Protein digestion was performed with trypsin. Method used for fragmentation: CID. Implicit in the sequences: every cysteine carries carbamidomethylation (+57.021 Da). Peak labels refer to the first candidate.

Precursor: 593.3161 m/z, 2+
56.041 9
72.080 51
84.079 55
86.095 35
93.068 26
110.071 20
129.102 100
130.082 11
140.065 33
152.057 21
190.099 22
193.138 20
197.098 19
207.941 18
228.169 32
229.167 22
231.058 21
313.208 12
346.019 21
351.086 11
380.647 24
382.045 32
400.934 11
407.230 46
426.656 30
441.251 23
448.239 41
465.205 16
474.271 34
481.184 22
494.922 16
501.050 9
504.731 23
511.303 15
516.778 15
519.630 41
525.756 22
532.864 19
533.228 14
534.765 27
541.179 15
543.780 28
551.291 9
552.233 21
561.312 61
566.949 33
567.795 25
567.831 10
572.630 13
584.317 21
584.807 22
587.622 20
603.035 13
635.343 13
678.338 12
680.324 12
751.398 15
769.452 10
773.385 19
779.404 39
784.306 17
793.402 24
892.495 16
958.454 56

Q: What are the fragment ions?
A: 407.230 (y3 +IM[Oxidation]K), 635.343 (y5 +LD), 958.454 (y8 +GEH), 543.780 (y9^2+ +K), 228.169 (b2 +VK), 551.291 (b5 +GEH), 779.404 (b7 +LD), 892.495 (b8 +I), 129.102 (y1-H2O), 561.312 (prec-CH4SO^2+), 584.317 (prec-H2O^2+), 584.807 (prec-NH3^2+), 72.080 (immonium V), 84.079 (immonium K-NH3), 86.095 (immonium L/I), 110.071 (immonium H)

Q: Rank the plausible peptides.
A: VKGEHLDIM[Oxidation]K
Posterior probability: 0.99
Also possible: none in contention

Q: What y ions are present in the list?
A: y3, y5, y8 and y9.

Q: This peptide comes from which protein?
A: Uncharacterized protein (HFX_6074, I3RAE1), residues 181 to 190 (other genes whose proteins hold it: 1).